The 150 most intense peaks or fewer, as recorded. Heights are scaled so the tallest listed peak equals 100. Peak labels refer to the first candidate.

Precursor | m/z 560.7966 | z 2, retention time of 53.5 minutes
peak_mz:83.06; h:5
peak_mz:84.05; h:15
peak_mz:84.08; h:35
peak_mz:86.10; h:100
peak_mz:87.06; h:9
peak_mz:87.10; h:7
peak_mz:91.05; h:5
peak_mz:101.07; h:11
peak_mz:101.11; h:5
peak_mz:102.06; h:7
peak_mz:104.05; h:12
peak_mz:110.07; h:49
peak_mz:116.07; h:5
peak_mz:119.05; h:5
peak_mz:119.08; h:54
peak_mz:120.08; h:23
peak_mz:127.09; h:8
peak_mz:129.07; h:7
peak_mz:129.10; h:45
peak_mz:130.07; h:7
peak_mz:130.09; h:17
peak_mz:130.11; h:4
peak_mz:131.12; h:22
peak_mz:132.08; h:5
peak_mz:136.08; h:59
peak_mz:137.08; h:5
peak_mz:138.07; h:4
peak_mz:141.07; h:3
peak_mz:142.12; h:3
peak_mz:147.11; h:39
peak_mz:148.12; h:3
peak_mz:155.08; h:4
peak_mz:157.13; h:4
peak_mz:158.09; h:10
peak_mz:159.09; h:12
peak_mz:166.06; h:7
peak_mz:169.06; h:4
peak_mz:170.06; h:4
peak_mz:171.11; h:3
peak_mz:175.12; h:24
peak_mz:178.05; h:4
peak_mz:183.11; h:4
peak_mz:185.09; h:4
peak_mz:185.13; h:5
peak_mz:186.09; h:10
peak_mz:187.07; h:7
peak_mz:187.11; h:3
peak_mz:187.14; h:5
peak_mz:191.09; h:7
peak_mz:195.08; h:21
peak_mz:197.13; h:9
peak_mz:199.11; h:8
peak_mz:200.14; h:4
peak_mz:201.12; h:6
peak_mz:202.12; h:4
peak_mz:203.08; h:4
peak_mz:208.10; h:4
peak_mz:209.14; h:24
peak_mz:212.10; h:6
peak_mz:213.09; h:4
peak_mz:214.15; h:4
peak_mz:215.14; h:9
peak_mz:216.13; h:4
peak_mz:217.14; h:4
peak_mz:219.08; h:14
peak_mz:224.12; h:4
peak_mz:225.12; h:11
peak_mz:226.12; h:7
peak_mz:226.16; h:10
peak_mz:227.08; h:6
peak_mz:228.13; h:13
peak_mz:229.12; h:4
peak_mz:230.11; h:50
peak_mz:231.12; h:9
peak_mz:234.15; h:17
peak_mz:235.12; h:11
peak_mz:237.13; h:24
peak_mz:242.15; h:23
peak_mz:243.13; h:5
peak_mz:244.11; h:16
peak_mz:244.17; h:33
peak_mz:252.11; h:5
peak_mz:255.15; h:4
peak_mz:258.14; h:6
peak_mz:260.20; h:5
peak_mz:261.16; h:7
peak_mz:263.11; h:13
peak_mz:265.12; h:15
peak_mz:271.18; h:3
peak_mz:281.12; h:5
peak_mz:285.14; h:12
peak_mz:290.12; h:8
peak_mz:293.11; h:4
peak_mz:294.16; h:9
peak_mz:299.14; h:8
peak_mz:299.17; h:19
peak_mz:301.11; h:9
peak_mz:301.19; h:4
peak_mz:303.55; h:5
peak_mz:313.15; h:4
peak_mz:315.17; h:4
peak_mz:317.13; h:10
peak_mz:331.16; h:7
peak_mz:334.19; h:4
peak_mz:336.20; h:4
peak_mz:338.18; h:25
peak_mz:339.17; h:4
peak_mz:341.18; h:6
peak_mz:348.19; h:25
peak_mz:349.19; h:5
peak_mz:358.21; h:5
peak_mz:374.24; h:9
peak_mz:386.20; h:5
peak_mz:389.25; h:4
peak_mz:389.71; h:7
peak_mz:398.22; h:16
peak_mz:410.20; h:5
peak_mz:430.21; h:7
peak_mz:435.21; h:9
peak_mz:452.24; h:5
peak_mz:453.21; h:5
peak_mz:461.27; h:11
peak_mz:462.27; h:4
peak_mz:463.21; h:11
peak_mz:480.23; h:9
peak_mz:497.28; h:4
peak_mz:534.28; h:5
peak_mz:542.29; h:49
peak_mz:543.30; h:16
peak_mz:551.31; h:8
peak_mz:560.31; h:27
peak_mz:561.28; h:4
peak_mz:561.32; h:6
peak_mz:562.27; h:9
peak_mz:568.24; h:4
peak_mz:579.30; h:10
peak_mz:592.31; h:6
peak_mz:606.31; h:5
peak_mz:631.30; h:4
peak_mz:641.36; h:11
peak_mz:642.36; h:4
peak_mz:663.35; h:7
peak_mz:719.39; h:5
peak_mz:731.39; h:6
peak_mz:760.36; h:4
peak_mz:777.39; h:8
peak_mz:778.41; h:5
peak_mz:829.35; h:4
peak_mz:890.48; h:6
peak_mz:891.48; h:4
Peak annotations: 147.11 = y1 +K, 244.17 = y2 +P, 358.21 = y3 +N, 542.29 = y5 +PS, 641.36 = y6 +V, 389.71 = y7 2+ +H, 244.11 = b2 +WG, 480.23 = b4 +VH, 579.30 = b5 +V, 129.10 = y1-H2O, 130.09 = y1-NH3, 226.16 = y2-H2O, 341.18 = y3-NH3, 430.21 = b8-H2O 2+, 452.24 = a4, 551.31 = a5, 84.08 = imm(K-NH3), 87.06 = imm(N), 101.11 = imm(K), 110.07 = imm(H), 159.09 = imm(W), 130.11 = y1-H2O 13C, 148.12 = y1 13C, 543.30 = y5 13C, 642.36 = y6 13C
Candidate: WGVHVPSNPK
Assignment confidence: 99%
Other contenders: none in contention
Elemental formula: C52H77N15O13 | Calculated monoisotopic mass: 1119.5825 Da | Precursor error: -3.5 ppm | Share of listed intensity explained: 25% | Specificity: one end was not made by the enzyme | Order not shown by the fragments: W1-G2, P6-S7

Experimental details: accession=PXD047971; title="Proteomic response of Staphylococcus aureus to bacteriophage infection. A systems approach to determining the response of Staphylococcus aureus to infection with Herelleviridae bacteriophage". Origin (species): Staphylococcus aureus. Recorded for this sample: strain: SA191REV (sequence type 239); material: cells; medium: LB. Digestion: trypsin. Source instrument: Q Exactive HF.